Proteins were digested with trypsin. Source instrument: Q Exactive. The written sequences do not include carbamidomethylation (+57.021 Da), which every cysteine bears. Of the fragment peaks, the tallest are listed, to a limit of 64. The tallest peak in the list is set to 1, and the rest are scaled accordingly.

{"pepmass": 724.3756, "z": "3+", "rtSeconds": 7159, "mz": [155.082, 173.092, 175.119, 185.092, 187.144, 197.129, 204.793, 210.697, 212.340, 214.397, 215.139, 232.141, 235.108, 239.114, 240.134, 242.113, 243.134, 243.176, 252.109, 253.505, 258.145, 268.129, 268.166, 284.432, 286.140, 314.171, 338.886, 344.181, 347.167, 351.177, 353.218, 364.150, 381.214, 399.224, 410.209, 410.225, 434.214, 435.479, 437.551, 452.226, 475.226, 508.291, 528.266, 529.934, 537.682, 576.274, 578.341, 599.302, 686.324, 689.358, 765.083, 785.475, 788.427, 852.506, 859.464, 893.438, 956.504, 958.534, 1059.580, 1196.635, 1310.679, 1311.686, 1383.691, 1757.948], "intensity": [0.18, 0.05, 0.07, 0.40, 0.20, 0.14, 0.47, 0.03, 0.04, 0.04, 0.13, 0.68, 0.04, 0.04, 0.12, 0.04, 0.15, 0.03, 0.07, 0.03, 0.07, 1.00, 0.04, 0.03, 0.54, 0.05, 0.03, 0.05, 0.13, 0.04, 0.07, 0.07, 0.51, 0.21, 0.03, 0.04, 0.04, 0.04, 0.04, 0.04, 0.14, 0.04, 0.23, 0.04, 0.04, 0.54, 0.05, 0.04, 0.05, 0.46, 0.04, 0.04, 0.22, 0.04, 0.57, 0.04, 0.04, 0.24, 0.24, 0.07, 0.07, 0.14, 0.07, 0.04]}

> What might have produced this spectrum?
[Acetyl]-AATLEAYVNHTVAVITQDGR
Match probability: 0.99

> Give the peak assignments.
268.129	b3-H2O
232.141	y2
859.464	y8
286.140	b3
576.274	y5
381.214	b4-H2O
689.358	y6
185.092	b2
1059.580	y10
958.534	y9
528.266	b5
788.427	y7
399.224	b4
187.144	internal TL-CO
155.082	internal AT-H2O
243.134	internal LE
475.226	y4
197.129	internal TL-H2O
215.139	internal TL
347.167	y3
1310.679	y12
252.109	internal NH
258.145	a3
175.119	y1
1383.691	b13
1196.635	y11
364.150	internal EAY
314.171	internal LEA
344.181	internal TLE
173.092	internal AT
599.302	b6
239.114	internal HT
452.226	internal VNHT
351.177	internal VNH
235.108	internal AY

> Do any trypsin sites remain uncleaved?
Missed sites: 0.

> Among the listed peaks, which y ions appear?
y1, y2, y3, y4, y5, y6, y7, y8, y9, y10, y11 and y12.